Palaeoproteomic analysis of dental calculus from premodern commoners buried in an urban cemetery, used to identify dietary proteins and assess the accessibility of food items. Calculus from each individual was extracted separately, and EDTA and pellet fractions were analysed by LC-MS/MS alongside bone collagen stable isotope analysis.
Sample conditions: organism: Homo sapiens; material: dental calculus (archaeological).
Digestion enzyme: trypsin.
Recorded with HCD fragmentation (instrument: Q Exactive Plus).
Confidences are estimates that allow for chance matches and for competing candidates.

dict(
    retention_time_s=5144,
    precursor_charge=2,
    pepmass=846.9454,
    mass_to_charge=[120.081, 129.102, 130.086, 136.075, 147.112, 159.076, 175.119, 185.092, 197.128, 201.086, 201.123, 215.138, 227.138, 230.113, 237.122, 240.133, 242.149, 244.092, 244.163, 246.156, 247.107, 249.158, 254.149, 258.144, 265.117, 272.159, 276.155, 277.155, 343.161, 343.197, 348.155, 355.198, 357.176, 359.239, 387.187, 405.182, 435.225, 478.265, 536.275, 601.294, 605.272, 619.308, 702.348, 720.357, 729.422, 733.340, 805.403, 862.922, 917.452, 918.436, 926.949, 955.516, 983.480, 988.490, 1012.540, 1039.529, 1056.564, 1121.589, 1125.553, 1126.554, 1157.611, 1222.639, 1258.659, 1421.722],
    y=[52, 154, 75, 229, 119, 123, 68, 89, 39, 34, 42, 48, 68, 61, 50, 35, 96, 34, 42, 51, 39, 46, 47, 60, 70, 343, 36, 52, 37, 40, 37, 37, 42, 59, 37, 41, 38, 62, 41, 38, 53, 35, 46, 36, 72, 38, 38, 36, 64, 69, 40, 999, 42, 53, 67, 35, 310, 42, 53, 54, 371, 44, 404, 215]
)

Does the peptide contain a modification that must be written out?
No, none to report.

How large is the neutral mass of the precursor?
Take the m/z, subtract 1.00728, multiply what remains by 2, and you get 1691.876 Da.

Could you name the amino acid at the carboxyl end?
R = arginine.

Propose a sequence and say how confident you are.
  SAIYTTTPEQLEIAR [confident, 99%]

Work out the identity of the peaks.
136.075: imm Y
159.076: b2
175.119: y1
237.122: int YT-CO
244.163: a3
246.156: y2
247.107: int YT-H2O
249.158: int IY-CO
254.149: b3-H2O
265.117: int YT
272.159: b3
277.155: int IY
359.239: y3
435.225: b4
478.265: y8 2+
536.275: b5
619.308: b6-H2O
720.357: b7-H2O
729.422: y6
955.516: y8
1039.529: y9-NH3
1056.564: y9
1157.611: y10
1258.659: y11
1421.722: y12
Likely co-fragmented peptide: AGLTTQLQDLQNQHAALQAEEEK [z=3] - y1 147.112, b3 242.149, y2 276.155, b4 343.197, y5 605.272, y8 917.452, y9 988.490, y10 1125.553